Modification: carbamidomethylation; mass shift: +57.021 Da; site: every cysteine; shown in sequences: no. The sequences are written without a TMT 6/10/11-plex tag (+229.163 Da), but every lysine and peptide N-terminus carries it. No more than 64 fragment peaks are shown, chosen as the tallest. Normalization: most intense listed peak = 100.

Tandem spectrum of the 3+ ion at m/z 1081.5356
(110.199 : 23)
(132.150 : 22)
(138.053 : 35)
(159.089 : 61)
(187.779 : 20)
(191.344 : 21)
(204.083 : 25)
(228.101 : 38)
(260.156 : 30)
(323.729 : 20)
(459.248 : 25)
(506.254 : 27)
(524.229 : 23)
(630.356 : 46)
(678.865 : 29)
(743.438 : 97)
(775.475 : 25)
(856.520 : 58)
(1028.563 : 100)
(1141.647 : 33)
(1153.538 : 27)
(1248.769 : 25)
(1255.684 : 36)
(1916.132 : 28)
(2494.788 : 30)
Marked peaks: 260.156 (y2 +LQ), 1153.538 (y10), 630.356 (b4), 743.438 (b5 +I), 856.520 (b6 +I), 1028.563 (b8 +GD), 1141.647 (b9 +I), 1255.684 (b10 +N), 506.254 (int. PPPVD), 524.229 (int. PPVDD), 159.089 (Imm-W)
Matches:
1) EALSIIGDINTTTVSTPM[+15.9949]PPPVDDSWLQ | 85%
Modifications: oxidation on M18 | Error: -12.9 ppm | Matched intensity: 60% | Source protein: Dynamin-1 (Dnm1, P39053) | Species: Mus musculus | Neutral mass: 3241.585 Da | Residues the ladder does not order: E1-S4, G7-D8, T11-M18, P19-W26, L27-Q28

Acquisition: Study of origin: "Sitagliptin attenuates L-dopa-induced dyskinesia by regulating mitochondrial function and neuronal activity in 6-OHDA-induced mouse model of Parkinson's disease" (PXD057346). The sample was sourced from Mus musculus. Experimental condition: run type: fraction series; material: striatum; mixed conditions: vehicle + L-dopa and sitagliptin + L-dopa; fraction: fraction 05. Enzyme used for proteolysis: trypsin. MS instrument: Orbitrap Exploris 240 | fragmentation: HCD.